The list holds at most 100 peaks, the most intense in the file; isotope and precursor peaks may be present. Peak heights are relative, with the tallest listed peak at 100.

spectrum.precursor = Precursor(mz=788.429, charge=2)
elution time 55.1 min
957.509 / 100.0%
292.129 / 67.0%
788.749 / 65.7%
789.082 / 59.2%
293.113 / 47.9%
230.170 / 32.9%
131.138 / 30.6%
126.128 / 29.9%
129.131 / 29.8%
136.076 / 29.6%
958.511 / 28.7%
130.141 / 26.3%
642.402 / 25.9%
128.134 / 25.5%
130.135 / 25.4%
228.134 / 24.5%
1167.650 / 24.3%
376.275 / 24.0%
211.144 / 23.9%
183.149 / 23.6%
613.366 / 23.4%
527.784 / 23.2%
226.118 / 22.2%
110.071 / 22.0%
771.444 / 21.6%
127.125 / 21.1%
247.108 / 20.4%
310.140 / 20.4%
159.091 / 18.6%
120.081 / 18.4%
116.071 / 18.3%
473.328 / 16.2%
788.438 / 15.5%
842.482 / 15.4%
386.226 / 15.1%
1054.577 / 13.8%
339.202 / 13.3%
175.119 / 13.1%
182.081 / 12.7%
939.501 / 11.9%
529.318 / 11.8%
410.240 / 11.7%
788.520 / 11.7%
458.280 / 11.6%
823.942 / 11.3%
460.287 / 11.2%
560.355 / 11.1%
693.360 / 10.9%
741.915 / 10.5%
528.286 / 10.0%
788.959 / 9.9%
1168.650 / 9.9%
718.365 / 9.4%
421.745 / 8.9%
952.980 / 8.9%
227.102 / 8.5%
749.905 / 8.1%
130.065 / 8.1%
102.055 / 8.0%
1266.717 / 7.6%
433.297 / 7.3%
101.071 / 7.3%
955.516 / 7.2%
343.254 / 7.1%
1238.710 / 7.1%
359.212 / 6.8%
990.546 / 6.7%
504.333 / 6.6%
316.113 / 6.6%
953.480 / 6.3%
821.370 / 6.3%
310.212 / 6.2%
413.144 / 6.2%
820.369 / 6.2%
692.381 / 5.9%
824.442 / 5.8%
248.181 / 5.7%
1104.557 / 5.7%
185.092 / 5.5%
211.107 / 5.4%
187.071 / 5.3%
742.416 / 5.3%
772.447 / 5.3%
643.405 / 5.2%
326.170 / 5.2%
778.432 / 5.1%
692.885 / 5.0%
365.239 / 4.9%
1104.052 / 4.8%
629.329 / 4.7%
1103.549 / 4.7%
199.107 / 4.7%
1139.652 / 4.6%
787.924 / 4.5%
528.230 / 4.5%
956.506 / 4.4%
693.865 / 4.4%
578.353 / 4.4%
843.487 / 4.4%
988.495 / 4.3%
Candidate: [TMT6plex]-LDALEADPLVQY
Confidence: 0.99
Alternatives: none found
Molecular formula: C69[13C]4H115N14[15N]O23
Cleavages seen: 10 of 11
Measured neutral mass: 1574.843 Da
Termini: one end was not made by the enzyme
Order not fixed by the main ion series: P8-L9
Assigned peaks: 101.071 is immonium Q; 102.055 is immonium E; 126.128 is tag reporter; 127.125 is tag reporter; 128.134 is tag reporter; 129.131 is tag reporter; 130.135 is tag reporter; 130.141 is tag reporter; 131.138 is tag reporter; 136.076 is immonium Y; 182.081 is y1; 230.170 is whole tag; 292.129 is y2-18; 293.113 is y2-17; 310.140 is y2; 310.212 is PLV internal; 316.113 is EAD internal; 326.170 is DPL internal; 343.254 is b1; 458.280 is b2; 529.318 is b3; 642.402 is b4; 643.405 is b4 isotope; 771.444 is b5; 772.447 is b5 isotope; 842.482 is b6; 843.487 is b6 isotope; 939.501 is b7-18; 957.509 is b7; 958.511 is b7 isotope; 1139.652 is a9; 1167.650 is b9; 1168.650 is b9 isotope; 1238.710 is a10; 1266.717 is b10

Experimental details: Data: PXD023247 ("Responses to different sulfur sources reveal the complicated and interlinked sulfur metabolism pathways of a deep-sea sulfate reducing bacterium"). The sample under study is from Oceanidesulfovibrio marinus. The sample: run type: fraction series; strain: CS1; material: cells. Digestion was done with trypsin. Spectra were acquired by HCD fragmentation; the instrument was Q Exactive Plus.